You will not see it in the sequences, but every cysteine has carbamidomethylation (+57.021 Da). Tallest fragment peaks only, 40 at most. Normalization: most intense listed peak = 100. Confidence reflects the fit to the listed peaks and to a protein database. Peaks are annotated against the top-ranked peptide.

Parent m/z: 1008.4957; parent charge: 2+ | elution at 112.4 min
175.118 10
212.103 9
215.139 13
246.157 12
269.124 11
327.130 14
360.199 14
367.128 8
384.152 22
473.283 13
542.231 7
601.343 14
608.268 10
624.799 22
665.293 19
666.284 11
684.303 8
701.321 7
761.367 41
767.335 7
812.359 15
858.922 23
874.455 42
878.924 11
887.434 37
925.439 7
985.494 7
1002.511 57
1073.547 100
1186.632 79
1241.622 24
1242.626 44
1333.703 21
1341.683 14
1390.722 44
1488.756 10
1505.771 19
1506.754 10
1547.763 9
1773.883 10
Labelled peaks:
175.118 → y1 +R
246.157 → y2 +A
360.199 → y3 +N
473.283 → y4 +L
601.343 → y5 +Q
761.367 → y6 +C
874.455 → y7 +L
1002.511 → y8 +Q
1073.547 → y9 +A
1186.632 → y10 +L
1333.703 → y11 +F
1390.722 → y12 +G
1505.771 → y13 +D
858.922 → y15++ +PN
1773.883 → y16 +G
887.434 → y16++
985.494 → y8-NH3
878.924 → y16-NH3++
608.268 → b6-H2O
665.293 → b7-H2O
812.359 → b8-H2O
925.439 → b9-H2O
215.139 → a2
212.103 → int. PN
269.124 → int. GPN
327.130 → int. PND
384.152 → int. GPND
Potential peptides:
  EIGPNDGFLAQLCQLNAR: secure, 99%
Modifications: only the fixed ones
Chemical formula: C86H138N26O28S
Mass error: -6.3 ppm
Explained intensity: 79%
Bonds covered: 15 of 17
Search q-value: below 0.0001

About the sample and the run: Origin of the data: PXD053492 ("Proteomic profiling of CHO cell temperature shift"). Organism: Cricetulus griseus. Sample conditions: strain: CHO-K1 (monoclonal antibody producing); material: cells; medium: SFM-II; treatment: temperature shift to 31 °C. Proteins were cut into peptides with trypsin. Data were collected with HCD fragmentation on Orbitrap Eclipse.